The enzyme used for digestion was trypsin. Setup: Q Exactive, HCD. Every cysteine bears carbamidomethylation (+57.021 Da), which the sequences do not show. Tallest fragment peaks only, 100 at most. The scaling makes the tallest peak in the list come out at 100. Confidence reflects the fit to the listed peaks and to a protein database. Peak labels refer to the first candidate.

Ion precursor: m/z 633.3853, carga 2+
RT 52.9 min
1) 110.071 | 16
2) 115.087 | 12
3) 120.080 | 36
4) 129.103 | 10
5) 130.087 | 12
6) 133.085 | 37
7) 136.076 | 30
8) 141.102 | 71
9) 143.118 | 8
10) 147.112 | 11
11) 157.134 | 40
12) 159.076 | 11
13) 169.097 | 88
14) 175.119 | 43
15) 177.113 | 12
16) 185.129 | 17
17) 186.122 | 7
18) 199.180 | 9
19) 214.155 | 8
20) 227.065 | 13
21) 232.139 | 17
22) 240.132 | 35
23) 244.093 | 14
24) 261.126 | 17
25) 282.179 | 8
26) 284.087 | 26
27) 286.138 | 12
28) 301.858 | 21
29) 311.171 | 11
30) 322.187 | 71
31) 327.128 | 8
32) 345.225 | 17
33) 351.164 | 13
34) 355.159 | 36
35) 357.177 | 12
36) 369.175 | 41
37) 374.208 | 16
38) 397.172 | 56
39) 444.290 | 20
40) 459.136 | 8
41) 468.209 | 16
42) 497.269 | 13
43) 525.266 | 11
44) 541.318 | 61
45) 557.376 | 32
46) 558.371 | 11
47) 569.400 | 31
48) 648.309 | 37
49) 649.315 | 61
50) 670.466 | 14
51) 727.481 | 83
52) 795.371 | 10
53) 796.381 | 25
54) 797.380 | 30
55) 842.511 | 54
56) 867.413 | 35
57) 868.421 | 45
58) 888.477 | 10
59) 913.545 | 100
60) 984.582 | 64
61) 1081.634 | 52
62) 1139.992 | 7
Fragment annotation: 175.119 -> y1 +R, 232.139 -> y2 +G, 345.225 -> y3 +I, 444.290 -> y4 +V, 557.376 -> y5 +L, 670.466 -> y6 +L, 727.481 -> y7 +G, 842.511 -> y8 +D, 913.545 -> y9 +A, 984.582 -> y10 +A, 1081.634 -> y11 +P, 541.318 -> y11++, 185.129 -> b2 +AL, 282.179 -> b3 +P, 157.134 -> a2, 240.132 -> PAA internal, 244.093 -> ADG internal, 286.138 -> DGL internal, 355.159 -> PAAD internal, 357.177 -> ADGL internal, 525.266 -> PAADGL internal
Putative peptide: ALPAADGLLVIGR
ID confidence: near certain, 99%
Alternatives: -
Elemental formula: C57H100N16O16; Theoretical neutral mass: 1264.7503 Da; Bond coverage: 11 of 12; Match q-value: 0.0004; Measured neutral mass: 1264.756 Da